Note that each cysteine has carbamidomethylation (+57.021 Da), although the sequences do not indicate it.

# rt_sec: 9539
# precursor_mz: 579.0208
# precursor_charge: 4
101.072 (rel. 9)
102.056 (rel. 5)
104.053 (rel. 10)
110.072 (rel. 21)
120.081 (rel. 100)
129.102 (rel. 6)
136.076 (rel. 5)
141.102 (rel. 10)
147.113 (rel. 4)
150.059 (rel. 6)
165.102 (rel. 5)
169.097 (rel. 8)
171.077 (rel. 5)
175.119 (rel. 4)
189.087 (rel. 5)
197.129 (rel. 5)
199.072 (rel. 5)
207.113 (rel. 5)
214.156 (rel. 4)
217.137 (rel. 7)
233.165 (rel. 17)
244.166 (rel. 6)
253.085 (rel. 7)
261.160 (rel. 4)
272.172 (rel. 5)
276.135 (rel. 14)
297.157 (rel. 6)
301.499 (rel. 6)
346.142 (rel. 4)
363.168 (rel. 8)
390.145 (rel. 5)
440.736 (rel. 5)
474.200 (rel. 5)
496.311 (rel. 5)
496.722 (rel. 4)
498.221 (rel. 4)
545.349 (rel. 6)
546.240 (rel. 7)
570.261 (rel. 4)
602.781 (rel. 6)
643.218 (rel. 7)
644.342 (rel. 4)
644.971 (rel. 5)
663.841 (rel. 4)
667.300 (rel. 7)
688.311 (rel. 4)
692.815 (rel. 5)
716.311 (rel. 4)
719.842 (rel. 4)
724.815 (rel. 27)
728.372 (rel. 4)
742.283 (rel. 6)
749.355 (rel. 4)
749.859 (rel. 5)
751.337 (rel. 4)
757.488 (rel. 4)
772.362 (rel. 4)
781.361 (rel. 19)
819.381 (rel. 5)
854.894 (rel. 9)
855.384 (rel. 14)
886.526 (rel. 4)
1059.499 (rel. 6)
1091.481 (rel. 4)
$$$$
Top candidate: ESFQIFLDELHEHGQLHSM(+15.99), 99%
Modified residues: oxidation on M19 | Monoisotopic mass: 2312.0532 Da | Share of listed intensity explained: 63% | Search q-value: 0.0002 | Precursor neutral mass: 2312.054 Da | Order not shown by the fragments: E1-I5, H11-H13, G14-L16, S18-M19
Fragment annotation:
  120.08 immonium F
  724.82 y12++
  110.07 immonium H
  781.36 y13++
  233.17 internal IF-CO
  276.14 internal FQ
  104.05 immonium M
  854.89 y14++
  101.07 immonium Q
  363.17 internal SFQ
  546.24 y9++
  253.09 y2
  667.30 y11++
  602.78 y10++
  474.20 b4-H2O
  102.06 a1
  390.15 y3
  692.82 y12-CH4SO++
  189.09 a2
  749.86 y13-CH4SO++ isotope
  199.07 b2-H2O
  749.36 y13-CH4SO++
  1091.48 y9
  261.16 internal IF
  716.31 y12-NH3++
  346.14 b3-H2O
  688.31 y6
  570.26 y14+++
  772.36 y13-H2O++

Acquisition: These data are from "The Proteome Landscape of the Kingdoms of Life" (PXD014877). Digestion: trypsin. The peptide ions were fragmented by HCD; the mass spectrometer was Q Exactive.